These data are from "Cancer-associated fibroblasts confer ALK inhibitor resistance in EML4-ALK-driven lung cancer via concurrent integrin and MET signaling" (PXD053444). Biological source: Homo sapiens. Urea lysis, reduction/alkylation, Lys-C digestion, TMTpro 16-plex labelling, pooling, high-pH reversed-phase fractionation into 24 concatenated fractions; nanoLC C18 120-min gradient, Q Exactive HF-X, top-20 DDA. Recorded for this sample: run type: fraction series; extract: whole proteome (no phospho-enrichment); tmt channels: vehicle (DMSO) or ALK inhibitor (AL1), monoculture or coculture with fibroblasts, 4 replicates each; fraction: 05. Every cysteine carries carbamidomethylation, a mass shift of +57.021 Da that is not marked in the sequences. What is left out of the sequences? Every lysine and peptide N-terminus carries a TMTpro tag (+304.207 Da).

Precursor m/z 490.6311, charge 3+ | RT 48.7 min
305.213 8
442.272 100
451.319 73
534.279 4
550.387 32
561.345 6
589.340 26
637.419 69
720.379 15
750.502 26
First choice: HFMLSVK - 99%
Intensity explained: 99% | From protein: Recombining binding protein suppressor of hairless (RBPJ, Q06330) | Residues: 138-144
Peak identities:
* 442.272 = b1+
* 451.319 = y1+
* 637.419 = y3+
* 550.387 = y2+
* 750.502 = y4+
* 589.340 = b2+
* 720.379 = b3+
* 305.213 = tag ion
* 561.345 = a2+